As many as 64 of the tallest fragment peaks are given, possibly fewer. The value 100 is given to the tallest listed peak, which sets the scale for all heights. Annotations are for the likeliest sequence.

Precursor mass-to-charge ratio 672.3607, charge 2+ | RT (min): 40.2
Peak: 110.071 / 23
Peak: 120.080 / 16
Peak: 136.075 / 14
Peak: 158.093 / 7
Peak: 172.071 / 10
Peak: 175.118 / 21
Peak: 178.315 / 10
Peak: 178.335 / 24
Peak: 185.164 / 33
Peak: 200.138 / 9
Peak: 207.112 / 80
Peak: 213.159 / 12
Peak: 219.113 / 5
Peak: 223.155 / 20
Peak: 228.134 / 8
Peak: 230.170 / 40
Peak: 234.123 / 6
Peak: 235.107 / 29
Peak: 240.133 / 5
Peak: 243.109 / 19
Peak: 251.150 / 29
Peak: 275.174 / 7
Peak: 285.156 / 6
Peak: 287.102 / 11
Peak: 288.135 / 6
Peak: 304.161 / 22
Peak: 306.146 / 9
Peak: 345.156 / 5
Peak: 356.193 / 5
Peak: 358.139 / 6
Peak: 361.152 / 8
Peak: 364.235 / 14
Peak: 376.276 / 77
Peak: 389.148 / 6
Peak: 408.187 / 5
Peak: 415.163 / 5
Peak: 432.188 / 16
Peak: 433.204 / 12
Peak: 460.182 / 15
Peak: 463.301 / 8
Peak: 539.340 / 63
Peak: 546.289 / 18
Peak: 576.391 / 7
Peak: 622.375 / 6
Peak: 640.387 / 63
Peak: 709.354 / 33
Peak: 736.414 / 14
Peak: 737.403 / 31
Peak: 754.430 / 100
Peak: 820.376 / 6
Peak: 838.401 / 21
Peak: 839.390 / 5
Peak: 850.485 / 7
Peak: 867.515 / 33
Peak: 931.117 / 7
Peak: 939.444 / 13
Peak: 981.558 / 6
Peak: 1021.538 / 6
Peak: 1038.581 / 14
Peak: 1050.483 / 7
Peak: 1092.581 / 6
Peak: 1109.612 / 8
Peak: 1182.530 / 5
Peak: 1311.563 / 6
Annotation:
| m/z | ion |
|---|---|
| 376.276 | y1 |
| 539.340 | y2 |
| 640.387 | y3 |
| 754.430 | y4 |
| 867.515 | y5 |
| 981.558 | y6 |
| 1038.581 | y7 |
| 1109.612 | y8 |
| 235.107 | b2 |
| 306.146 | b3 |
| 622.375 | y3-H2O |
| 736.414 | y4-H2O |
| 737.403 | y4-NH3 |
| 850.485 | y5-NH3 |
| 1092.581 | y8-NH3 |
| 288.135 | b3-H2O |
| 345.156 | b4-H2O |
| 460.182 | b5-NH3 |
| 207.112 | a2 |
| 172.071 | internal GN |
| 200.138 | internal NL-CO |
| 219.113 | internal FA |
| 228.134 | internal NL |
| 243.109 | internal AGN |
| 285.156 | internal GNL |
| 356.193 | internal AGNL |
| 120.080 | immonium F |
| 136.075 | immonium Y |
| 230.170 | tag ion |
Call: SFAGNLNTYK[+229.1629], very high, 99%
Elemental formula: C58[13C]4H95N14[15N]O18
Calculated mass: 1342.7084 Da
Precursor error: -1.2 ppm
Neutral mass: 1342.707 Da
Order not shown by the fragments: S1-F2

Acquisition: Derived from Homo sapiens. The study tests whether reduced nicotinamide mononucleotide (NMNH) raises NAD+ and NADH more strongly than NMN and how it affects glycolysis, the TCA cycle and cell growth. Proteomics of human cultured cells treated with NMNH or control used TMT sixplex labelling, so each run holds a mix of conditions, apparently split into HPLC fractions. Conditions of this sample: material: cultured cells. The peptides result from digestion with trypsin. Measured on Orbitrap Fusion Lumos (HCD).